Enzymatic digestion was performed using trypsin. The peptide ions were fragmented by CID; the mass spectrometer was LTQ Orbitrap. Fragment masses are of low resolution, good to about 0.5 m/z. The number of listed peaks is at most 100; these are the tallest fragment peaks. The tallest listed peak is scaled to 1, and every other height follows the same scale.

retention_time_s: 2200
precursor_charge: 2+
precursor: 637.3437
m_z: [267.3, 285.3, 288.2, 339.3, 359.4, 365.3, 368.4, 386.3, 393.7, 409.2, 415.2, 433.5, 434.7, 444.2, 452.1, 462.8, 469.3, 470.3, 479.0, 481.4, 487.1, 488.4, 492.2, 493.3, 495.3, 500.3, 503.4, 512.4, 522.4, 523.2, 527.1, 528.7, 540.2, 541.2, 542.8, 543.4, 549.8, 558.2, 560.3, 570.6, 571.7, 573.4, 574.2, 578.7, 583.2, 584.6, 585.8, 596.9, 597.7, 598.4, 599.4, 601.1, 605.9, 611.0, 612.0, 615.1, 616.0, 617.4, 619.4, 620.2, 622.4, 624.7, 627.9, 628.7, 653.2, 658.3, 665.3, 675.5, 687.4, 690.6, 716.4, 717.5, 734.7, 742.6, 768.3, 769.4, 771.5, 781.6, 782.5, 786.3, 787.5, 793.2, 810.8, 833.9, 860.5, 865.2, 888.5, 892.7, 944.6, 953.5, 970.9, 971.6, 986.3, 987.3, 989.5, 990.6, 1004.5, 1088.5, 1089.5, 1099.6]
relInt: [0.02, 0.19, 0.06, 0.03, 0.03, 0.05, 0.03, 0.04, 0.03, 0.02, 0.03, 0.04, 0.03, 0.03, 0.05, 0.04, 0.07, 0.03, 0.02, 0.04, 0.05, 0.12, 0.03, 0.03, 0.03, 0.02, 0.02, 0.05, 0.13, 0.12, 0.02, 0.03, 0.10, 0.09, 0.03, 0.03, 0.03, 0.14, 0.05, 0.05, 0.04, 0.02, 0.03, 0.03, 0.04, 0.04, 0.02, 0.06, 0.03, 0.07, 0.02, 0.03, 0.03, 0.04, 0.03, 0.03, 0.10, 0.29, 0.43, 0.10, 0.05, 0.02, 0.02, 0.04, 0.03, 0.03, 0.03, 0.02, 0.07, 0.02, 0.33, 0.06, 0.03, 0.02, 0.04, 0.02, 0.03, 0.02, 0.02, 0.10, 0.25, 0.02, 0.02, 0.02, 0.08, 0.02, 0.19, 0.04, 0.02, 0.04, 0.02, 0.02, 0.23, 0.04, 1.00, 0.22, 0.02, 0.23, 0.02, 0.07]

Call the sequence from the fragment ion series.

The 2+ precursor ion, m/z 637.3437, has neutral mass 1272.673 Da.

Start at 19.018 (water plus a proton) and follow the y series from the C-terminus:
y2 288.2: +269.2 = a gap that may be L/I + R (this step gives no order)
y3 359.4: +71.2 = A
y4 488.4: +129.0 = E
y5 617.4: +129.0 = E
y6 716.4: +99.0 = V
y7 787.5: +71.1 = A
y8 888.5: +101.0 = T
y9 989.5: +101.0 = T
y10 1088.5: +99.0 = V
Remaining mass between the last y ion and MH+: 185.2 = a gap that may be A + N, or G + K/Q (this step gives no order)

b series, N-terminal end first, starting from the mass of a proton (1.007):
b 285.3: +284.3 = a gap that may be F + H, or H + M(+15.99), or K/Q + R (this step gives no order)
b 386.3: +101.0 = T
b 558.2: +171.9 = a gap that may be A + T, or D + G (this step gives no order)
b 786.3: +228.1 = a gap that may be D + L/I, or E + V, or M + P, or N + N (this step gives no order)
b 986.3: +200.0 = a gap that may be A + E, or L/I + S, or T + V (this step gives no order)
b 1099.6: +113.3 = L/I
Remaining mass between the last b ion and MH+ - H2O: 156.1 = R

That gives [gap 185.2]VTTAVEEALR; these steps do not settle the rest. Read L as L or I.

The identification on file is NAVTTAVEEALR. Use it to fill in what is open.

- NA: calculated 185.080, observed 185.2
The whole peptide comes to 1272.667 Da, against 1272.673 measured.

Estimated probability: 99%
Fragment annotation:
285.3 → b3
288.2 → y2
359.4 → y3
386.3 → b4
469.3 → b5-H2O
488.4 → y4
540.2 → b6-H2O
558.2 → b6
617.4 → y5
716.4 → y6
717.5 → y6 iso1
786.3 → b8
787.5 → y7
888.5 → y8
986.3 → b10
987.3 → b10 iso1
989.5 → y9
990.6 → y9 iso1
1088.5 → y10
1089.5 → y10 iso1
1099.6 → b11